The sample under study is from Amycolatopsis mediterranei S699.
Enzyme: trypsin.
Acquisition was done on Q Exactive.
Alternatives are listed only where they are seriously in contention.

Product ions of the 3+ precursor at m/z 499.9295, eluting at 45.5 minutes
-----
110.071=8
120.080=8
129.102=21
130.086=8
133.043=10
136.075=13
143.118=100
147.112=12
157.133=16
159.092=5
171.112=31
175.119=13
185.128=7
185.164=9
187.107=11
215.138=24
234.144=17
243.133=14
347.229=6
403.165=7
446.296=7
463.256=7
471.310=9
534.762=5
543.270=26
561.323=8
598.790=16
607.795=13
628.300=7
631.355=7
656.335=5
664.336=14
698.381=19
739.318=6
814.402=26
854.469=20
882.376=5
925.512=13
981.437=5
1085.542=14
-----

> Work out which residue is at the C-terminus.
The residue is lysine (K).

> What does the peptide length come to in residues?
Peptide length = 14 residues.

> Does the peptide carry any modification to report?
Yes. The peptide carries the following: carbamidomethylation on C5.

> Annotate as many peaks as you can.
147.112 y1, 234.144 y2, 347.229 y3, 446.296 y4, 561.323 y5, 698.381 y6, 854.469 y8, 925.512 y9, 463.256 y9++, 1085.542 y10, 543.270 y10++, 607.795 y11++, 664.336 y12++, 171.112 b2, 129.102 y1-H2O, 130.086 y1-NH3, 215.138 y4-NH3++, 534.762 y10-NH3++, 598.790 y11-H2O++, 143.118 a2, 243.133 internal LE, 403.165 internal LEC(+57.02), 110.071 immonium H, 133.043 immonium C(cam)

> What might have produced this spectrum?
AVLEC(+57.02)AGVHDVLSK
Probability: 0.99

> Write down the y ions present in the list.
y1, y2, y3, y4, y5, y6, y8, y9, y10, y11 and y12.